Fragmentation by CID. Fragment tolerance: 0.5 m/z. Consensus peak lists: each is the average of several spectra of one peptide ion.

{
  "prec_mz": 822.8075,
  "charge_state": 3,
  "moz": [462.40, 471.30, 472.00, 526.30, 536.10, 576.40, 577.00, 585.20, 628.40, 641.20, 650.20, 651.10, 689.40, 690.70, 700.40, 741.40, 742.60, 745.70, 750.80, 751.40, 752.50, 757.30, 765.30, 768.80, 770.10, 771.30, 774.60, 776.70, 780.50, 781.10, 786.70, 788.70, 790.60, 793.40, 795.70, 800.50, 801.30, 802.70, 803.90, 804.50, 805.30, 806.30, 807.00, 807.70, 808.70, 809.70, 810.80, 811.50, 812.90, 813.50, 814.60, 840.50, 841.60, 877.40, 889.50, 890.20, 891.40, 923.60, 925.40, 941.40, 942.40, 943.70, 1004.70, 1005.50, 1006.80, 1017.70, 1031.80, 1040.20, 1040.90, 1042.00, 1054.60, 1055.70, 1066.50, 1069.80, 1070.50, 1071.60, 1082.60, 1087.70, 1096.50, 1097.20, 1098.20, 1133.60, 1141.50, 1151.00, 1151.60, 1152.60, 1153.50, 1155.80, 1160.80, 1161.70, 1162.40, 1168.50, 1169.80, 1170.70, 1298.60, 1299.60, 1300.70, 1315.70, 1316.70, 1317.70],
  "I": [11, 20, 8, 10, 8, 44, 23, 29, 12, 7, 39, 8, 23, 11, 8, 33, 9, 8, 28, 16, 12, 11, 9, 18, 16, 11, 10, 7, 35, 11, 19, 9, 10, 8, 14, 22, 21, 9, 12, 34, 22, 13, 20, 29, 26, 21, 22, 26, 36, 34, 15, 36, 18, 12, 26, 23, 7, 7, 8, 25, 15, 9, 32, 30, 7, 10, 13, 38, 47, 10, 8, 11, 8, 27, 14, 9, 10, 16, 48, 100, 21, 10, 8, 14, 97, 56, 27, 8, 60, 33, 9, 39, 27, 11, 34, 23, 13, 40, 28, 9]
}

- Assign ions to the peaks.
  b9^2 or y8^2 at 471.30, b6 at 628.40, y11^2 at 650.20, y6 at 689.40, b7 at 741.40, b7 M+1 at 742.60, y7 at 804.50, b8 at 840.50, b8 M+1 at 841.60, b16^2 at 889.50, b9-18 at 923.60, y8 at 941.40, y8 M+1 at 942.40, b18^2 at 1004.70, b19^2 at 1040.20, y9 at 1054.60, b20^2 at 1096.50, y10-18 at 1133.60, y10 at 1151.60, y10 M+1 at 1152.60, y21^2 at 1155.80, b21^2 at 1160.80, y11 at 1298.60, y11 M+1 at 1299.60, b12 at 1315.70, b12 M+1 at 1316.70

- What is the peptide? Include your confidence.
  RLLTSGIVTQVFPLHDTEALKK, 0.99